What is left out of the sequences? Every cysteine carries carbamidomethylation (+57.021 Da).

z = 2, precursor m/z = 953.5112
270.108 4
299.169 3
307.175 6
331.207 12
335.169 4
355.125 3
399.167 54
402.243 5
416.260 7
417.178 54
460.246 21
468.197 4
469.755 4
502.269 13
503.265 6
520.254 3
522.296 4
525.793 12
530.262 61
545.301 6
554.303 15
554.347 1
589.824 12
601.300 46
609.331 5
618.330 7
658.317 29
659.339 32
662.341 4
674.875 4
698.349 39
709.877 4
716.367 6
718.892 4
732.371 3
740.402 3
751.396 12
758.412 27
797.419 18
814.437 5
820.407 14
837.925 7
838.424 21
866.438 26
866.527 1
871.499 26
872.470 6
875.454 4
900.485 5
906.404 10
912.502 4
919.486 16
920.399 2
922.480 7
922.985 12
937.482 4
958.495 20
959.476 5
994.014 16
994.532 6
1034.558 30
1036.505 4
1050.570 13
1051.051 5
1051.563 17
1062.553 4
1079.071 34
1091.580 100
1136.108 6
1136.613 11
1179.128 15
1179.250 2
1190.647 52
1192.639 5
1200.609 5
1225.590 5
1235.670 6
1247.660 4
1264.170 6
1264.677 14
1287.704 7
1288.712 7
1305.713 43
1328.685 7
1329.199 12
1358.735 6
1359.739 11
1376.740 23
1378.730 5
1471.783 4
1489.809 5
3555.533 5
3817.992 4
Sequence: no reliable match
Observed mass: 1905.008 Da

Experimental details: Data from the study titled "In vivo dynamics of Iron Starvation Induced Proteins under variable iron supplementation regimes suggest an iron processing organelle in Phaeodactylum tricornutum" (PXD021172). Species: Phaeodactylum tricornutum. The study follows the in vivo localisation of fluorescently tagged iron starvation induced proteins in the diatom Phaeodactylum tricornutum under different iron sources and iron status. A global proteomic analysis compared iron-deficient cells with iron-deficient cells exposed to the siderophore-analogue gallium-desferrichrome (Ga(III)-DFCH) to identify cellular responses to siderophores. Recorded for this sample: material: cells. The proteins had been digested by trypsin. The peptides were measured on Q Exactive Plus.